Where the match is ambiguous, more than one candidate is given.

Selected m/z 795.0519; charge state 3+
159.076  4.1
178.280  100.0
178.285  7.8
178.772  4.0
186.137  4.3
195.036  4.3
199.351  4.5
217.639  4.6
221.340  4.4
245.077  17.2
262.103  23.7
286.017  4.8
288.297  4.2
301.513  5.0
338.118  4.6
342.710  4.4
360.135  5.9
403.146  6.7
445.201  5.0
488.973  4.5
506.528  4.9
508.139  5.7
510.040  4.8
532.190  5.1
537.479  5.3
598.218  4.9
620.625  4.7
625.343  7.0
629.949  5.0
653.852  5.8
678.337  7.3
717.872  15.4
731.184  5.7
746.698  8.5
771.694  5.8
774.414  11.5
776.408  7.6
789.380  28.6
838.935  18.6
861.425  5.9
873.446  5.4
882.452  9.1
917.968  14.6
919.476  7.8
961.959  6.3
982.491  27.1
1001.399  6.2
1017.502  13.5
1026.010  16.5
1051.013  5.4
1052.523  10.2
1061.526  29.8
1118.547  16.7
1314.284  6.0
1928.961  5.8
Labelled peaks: 159.08 int SA; 245.08 y2-NH3; 262.10 y2; 403.15 y4-NH3; 532.19 y5-NH3; 717.87 b12(2+); 774.41 b13(2+); 789.38 precursor-NH3(3+); 838.94 b14(2+); 873.45 b15-H2O(2+); 882.45 b15(2+); 917.97 b16(2+); 982.49 b17(2+); 1017.50 b18-NH3(2+); 1026.01 b18(2+); 1052.52 b19-H2O(2+); 1061.53 b19(2+); 1118.55 b20(2+)
Putative peptide: KPYRGQYILEGEIESAESANE
Posterior probability: 0.90
Competing matches: n/a
Modified residues: none; Formula: C103H159N27O38; Precursor error: -0.0 ppm; Cleavages seen: 9 of 20; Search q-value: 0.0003; Taxon: Bacillus subtilis; Measured neutral mass: 2382.134 Da; Residues the ladder does not order: K1-E12

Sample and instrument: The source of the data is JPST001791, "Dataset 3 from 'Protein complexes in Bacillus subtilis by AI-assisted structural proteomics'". The material is from Bacillus subtilis subsp. subtilis str. 168. Sample details: strain: 168; material: cells, soluble proteome; treatment: in-cell crosslinking with DSSO; extract: crosslinked peptides enriched by cation exchange and size exclusion chromatography. For digestion, trypsin was used. Spectrometer: Orbitrap Fusion Lumos.